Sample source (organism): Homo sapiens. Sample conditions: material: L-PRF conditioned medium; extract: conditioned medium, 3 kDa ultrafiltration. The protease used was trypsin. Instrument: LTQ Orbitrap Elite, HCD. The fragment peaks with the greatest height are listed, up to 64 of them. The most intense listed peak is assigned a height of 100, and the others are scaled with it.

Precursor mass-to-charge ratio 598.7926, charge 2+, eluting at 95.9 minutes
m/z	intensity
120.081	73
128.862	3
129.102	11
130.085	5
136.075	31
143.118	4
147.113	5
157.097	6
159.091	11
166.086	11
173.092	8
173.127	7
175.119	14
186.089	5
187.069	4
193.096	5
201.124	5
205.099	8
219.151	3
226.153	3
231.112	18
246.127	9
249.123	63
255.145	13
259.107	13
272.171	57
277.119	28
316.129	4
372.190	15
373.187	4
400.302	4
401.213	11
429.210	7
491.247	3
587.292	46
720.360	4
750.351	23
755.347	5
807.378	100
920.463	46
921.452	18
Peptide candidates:
#1 EFLGYWEPR [99%]
Mods: none | Monoisotopic mass: 1195.5662 Da | Precursor mass error: +3.7 ppm | Bonds covered: 7 of 8 | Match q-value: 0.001 | Taxon: Homo sapiens | Measured neutral mass: 1195.571 Da | Termini: one end was not made by the enzyme | Residues the ladder does not order: E1-F2
Peak assignments: 120.081 [imm F]; 136.075 [imm Y]; 159.091 [imm W]; 175.119 [y(1)]; 249.123 [a(2)]; 255.145 [y(2)-NH3]; 259.107 [b(2)-H2O]; 272.171 [y(2)]; 277.119 [b(2)]; 316.129 [internal WE]; 372.190 [b(3)-H2O]; 401.213 [y(3)]; 429.210 [b(4)-H2O]; 587.292 [y(4)]; 750.351 [y(5)]; 807.378 [y(6)]; 920.463 [y(7)]